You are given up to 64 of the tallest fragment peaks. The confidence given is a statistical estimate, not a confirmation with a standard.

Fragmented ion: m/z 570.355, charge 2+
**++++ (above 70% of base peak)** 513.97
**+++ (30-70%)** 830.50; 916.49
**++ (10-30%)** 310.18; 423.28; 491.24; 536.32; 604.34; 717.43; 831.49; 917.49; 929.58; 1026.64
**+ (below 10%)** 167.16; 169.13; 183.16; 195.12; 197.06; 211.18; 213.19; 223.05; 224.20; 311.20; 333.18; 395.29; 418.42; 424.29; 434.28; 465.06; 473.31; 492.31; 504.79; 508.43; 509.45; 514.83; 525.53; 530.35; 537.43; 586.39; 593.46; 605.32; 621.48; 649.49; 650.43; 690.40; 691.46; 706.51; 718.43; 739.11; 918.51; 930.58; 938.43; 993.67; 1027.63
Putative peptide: IPVLLLGTGEK (confidence 99%)
Modified residues: none; Calculated mass: 1138.6962 Da; Share of listed intensity explained: 75%; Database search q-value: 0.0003; Organism: Mesomycoplasma hyopneumoniae; Neutral mass: 1138.695 Da; Residues whose order the peaks leave open: G9-K11
Fragment assignments: 211.18 (b(2)), 310.18 (b(3)), 333.18 (y(3)), 395.29 (a(4)), 423.28 (b(4)), 424.29 (b(4) M+1), 434.28 (y(4)), 473.31 (y(5)-H2O), 491.24 (y(5)), 492.31 (y(5) M+1), 504.79 (y(10)-H2O++), 508.43 (a(5)), 513.97 (y(10)++), 536.32 (b(5)), 537.43 (b(5) M+1), 604.34 (y(6)), 605.32 (y(6) M+1), 649.49 (b(6)), 650.43 (b(6) M+1), 706.51 (b(7)), 717.43 (y(7)), 718.43 (y(7) M+1), 830.50 (y(8)), 831.49 (y(8) M+1), 929.58 (y(9)), 930.58 (y(9) M+1), 1026.64 (y(10)), 1027.63 (y(10) M+1)

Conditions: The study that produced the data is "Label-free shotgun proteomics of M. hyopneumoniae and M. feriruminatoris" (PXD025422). The study covers Mesomycoplasma hyopneumoniae 232 and Mycoplasma feriruminatoris. Sample details: strain: 232; material: cells; medium: Hayflick medium without glucose with 0.5% sodium pyruvate; time: 48 h growth. The enzyme used for digestion was trypsin. Spectra were acquired by CID fragmentation; the instrument was LTQ Orbitrap Velos. Low-resolution MS/MS; allow 0.5 m/z on fragment masses.